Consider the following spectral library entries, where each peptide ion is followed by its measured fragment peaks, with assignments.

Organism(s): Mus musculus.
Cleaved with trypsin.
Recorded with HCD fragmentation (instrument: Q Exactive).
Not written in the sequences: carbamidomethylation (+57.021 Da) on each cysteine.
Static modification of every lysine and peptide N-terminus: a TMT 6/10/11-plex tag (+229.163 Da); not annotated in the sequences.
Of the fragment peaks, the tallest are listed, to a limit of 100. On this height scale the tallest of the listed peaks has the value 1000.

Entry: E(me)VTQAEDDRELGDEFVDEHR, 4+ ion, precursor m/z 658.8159
120.0811		1000 [F immonium]
175.1190		962 [y1]
312.1779		534 [y2]
556.2477		515 [y4]
230.1702		424 [tag ion]
851.4103		413 [b13(2+)]
373.2285		401 [b1]
651.8875		390
441.2206		366 [y3]
472.2983		281 [b2]
655.3157		247 [y5]
638.8974		226
110.0717		219 [H immonium]
915.9330		204 [b14(2+)]
490.2254		184
473.3304		180
102.0555		176 [E immonium]
246.1561		172
630.3570		163
376.2755		156
555.3345		150 [b3-H2O]
830.4650		149
573.3466		142 [b3]
158.0925		141 [y1-NH3]
602.3533		141
686.3099		134
701.4027		133 [b4]
158.1177		116
1016.5123		115 [b7]
489.3596		115
472.2589		105
245.0770		102 [internal-ED]
503.2851		98
529.7687		95
103.0548		94
249.0979		89 [internal-EH-H2O]
278.1705		85
390.2004		83
116.0709		82
802.3879		81 [y6]
571.2850		80
444.3020		78 [a2]
361.1829		77
294.1675		76 [y2-H2O]
219.1493		75
715.4382		74
414.7422		71
357.2284		70
1162.5540		70
959.5060		68
345.2339		67 [a1]
623.3024		67
842.9019		67 [b13-NH3(2+)]
101.0715		66 [Q immonium]
423.2098		66 [y3-H2O]
402.7269		62
400.2571		62
622.8024		61
560.3603		60
288.2029		56
901.9328		55
1164.5652		53
271.2014		53
328.1611		53 [y5(2+)]
157.1086		52 [y1-H2O]
225.0983		52
112.0874		51 [R-NH3 immonium]
1161.5603		50
1163.5713		50
267.1085		50 [internal-EH]
651.3896		49
1145.5708		49
650.3429		49
628.3884		48
136.0758		48
217.0820		47 [internal-ED-CO]
228.1597		45
772.4410		44 [b5]
249.1235		43
661.4094		43
115.0871		42
529.3204		42
273.1199		42
930.4938		42
708.8430		41 [b10(2+)]
801.3403		40
930.3853		40
156.5927		39 [y2(2+)]
1131.5381		39 [b8]
931.4193		39 [y7]
695.3498		39
533.3057		38
672.8391		37
975.9723		36
252.1460		36
295.1519		36 [y2-NH3]
915.4948		36
989.4701		35 [b15(2+)]
221.1037		35
364.1263		35
Match probability: 0.90

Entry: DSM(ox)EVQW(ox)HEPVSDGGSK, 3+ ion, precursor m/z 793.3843
110.0718		1000 [H immonium]
975.5326		807 [y8]
577.3517		770 [y4]
175.0869		633
871.4370		552 [b6-CH4SO]
935.4355		424 [b6]
644.3096		326 [b4-CH4SO]
230.1706		310 [tag ion]
779.4114		284 [y6]
1073.5134		255 [b7-CH4SO]
743.3784		209 [b5-CH4SO]
708.3079		204 [b4]
376.2761		184 [y1]
807.3766		172 [b5]
267.1095		156 [internal-HE]
1137.5098		155 [b7]
692.3782		150 [y5]
340.1407		146 [internal-W(ox)H]
670.3101		132
345.1977		131 [b1]
158.0603		128
249.0986		127 [internal-HE-H2O]
169.1338		126 [internal-PV-CO]
294.1353		118
463.3087		112 [y2]
239.1141		99 [internal-HE-CO]
469.1839		91 [internal-W(ox)HE]
957.5216		87 [y8-H2O]
520.3300		86 [y3]
624.2917		84
432.2299		83 [b2]
878.4807		82 [y7]
623.7920		81
591.7916		78
605.7892		75
312.1453		75 [internal-W(ox)H-CO]
322.1304		61
702.3069		59 [b9(2+)]
762.4001		58
273.2128		57
760.4062		57
1104.5725		56 [y9]
843.4420		53
515.2681		50 [b3-CH4SO]
197.1289		49 [internal-PV]
537.2599		47
715.3835		47
638.2891		46 [b8(2+) 13C]
1086.5629		46 [y9-H2O]
221.1032		44
101.0716		44 [Q immonium]
451.1712		44 [internal-W(ox)HE-H2O]
132.0447		42
569.2581		42
616.3129		41
404.2357		41 [a2]
579.2664		40 [b3]
1029.5175		39
637.7858		39 [b8(2+)]
313.1295		37
656.3118		37
1045.5162		37
718.8339		36
157.0762		36
108.3935		36
188.1597		34
314.1138		33
488.2710		33 [y8(2+)]
176.1600		32
354.6570		31
390.1948		30
917.4241		29 [b6-H2O]
404.1917		28
853.4231		27
1056.4775		27
583.2809		27
888.4623		27
576.3491		27
267.1246		27
680.3101		26 [a4]
346.1516		26
559.3401		26 [y4-H2O]
228.1338		25 [internal-VQ]
247.1968		25
194.0926		25
284.1604		24 [internal-PVS]
176.0824		23
323.1141		23
108.3893		20
103.9377		17
907.4403		16 [a6]
331.1402		15 [internal-QW(ox)]
615.7821		15
824.4004		15
280.1656		15
186.1532		14
688.8131		14
110.0747		14
772.3824		14
423.1772		13
Match probability: 0.90

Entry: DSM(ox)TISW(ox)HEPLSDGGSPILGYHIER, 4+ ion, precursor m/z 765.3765
110.0718		1000 [H immonium]
774.3902		794 [y6]
183.1495		704 [internal-PL-CO]
887.4745		658 [y7]
557.7909		650
230.1705		472 [tag ion]
175.1193		466 [y1]
211.1447		332 [internal-PL]
376.2762		288
554.3050		287 [y4]
1097.6107		250 [y9]
588.3564		248
674.8062		234 [b9(2+)]
1018.5039		227 [b7-CH4SO]
464.7518		223
642.8087		219
358.1518		213 [internal-GYH]
417.2457		188 [y3]
680.3124		188 [b4]
277.6557		184 [y4(2+)]
136.0761		181 [Y immonium]
717.3676		168 [y5]
816.4327		151 [b6-CH4SO]
616.3137		145 [b4-CH4SO]
304.1620		144 [y2]
267.1093		137 [internal-HE]
793.3971		134 [b5]
571.7883		134
345.1979		133 [b1]
1000.5710		133
471.2367		132 [internal-LGYH]
880.4315		128 [b6]
175.0868		127
729.3990		120 [b5-CH4SO]
579.2621		116 [b3]
340.1413		114 [internal-W(ox)H]
487.2629		114
374.1996		112
522.2729		112
251.1506		111 [internal-HI]
1082.5079		108 [b7]
249.0988		105 [internal-HE-H2O]
444.2420		105 [y7(2+)]
881.4240		98 [b22(3+)]
116.0710		91
1284.6133		89 [b9-CH4SO]
322.1299		88
610.2853		88 [b8(2+)]
844.9509		88
478.7478		87
413.2039		84 [internal-PLSD]
732.8912		83
798.4207		82 [y15-H2O(2+)]
662.2993		82 [b4-H2O]
701.4038		80
691.8358		80
223.1556		80 [internal-HI-CO]
673.3740		80
432.2303		79 [b2]
819.4398		78
789.4340		78
972.4341		76 [b16-H2O(2+)]
298.1767		71 [internal-PLS]
596.2788		71
711.3893		70
910.0065		70
515.2668		70 [b3-CH4SO]
780.3746		70 [b11(2+) 13C]
294.1358		69
973.5156		68
343.2549		66
170.0604		65
905.9214		63
548.7873		61
414.2142		60 [internal-YHI]
802.4151		60
239.1141		59 [internal-HE-CO]
273.2122		59
614.2789		59
158.0927		59 [y1-NH3]
598.3049		58
940.9352		57
587.8544		57
1348.6041		57 [b9]
601.2792		57 [b8-H2O(2+)]
451.7432		56
556.3221		54
387.7000		54 [y6(2+)]
779.8759		54 [b11(2+)]
584.3207		54
359.1885		54 [y5(2+)]
299.0990		53
723.3347		53 [b10(2+)]
443.2404		52
1219.5646		51 [b8]
301.1301		50 [internal-YH]
242.1502		50
578.2897		49
102.0556		49 [E immonium]
570.2805		47
Match probability: 0.85